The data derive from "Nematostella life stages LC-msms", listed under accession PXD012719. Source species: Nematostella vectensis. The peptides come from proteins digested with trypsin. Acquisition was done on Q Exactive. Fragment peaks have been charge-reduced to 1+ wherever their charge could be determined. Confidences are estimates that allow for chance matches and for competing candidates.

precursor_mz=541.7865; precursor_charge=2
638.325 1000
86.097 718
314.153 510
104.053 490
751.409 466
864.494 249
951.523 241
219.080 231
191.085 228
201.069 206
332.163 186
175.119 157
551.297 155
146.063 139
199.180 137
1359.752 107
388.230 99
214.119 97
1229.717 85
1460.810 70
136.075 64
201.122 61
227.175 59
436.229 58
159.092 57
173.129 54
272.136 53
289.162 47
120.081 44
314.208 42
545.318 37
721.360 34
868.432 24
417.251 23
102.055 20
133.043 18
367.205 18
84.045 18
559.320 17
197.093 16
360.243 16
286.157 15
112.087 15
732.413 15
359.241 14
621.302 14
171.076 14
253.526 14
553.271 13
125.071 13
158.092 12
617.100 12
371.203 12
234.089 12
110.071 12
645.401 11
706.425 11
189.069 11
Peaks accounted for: 175.119 (y1 +R) | 289.162 (y2 +N) | 388.230 (y3 +V) | 551.297 (y4 +Y) | 638.325 (y5 +S) | 751.409 (y6 +L) | 864.494 (y7 +L) | 951.523 (y8 +S) | 219.080 (b2 +MS) | 332.163 (b3 +L) | 158.092 (y1-17) | 272.136 (y2-17) | 371.203 (y3-17) | 621.302 (y5-17) | 367.205 (y6-18^2) | 201.069 (b2-18) | 314.153 (b3-18) | 191.085 (a2) | 173.129 (int. SL-28) | 199.180 (int. LL-28) | 201.122 (int. SL) | 214.119 (int. VN) | 227.175 (int. LL) | 314.208 (int. SLL) | 86.097 (imm L/I) | 104.053 (imm M) | 112.087 (imm R-17) | 136.075 (imm Y)
Likeliest peptide: MSLLSYVNR
ID confidence: firm, 99%
Error: -0.5 ppm
Explained intensity: 86%
Measured neutral mass: 1081.558 Da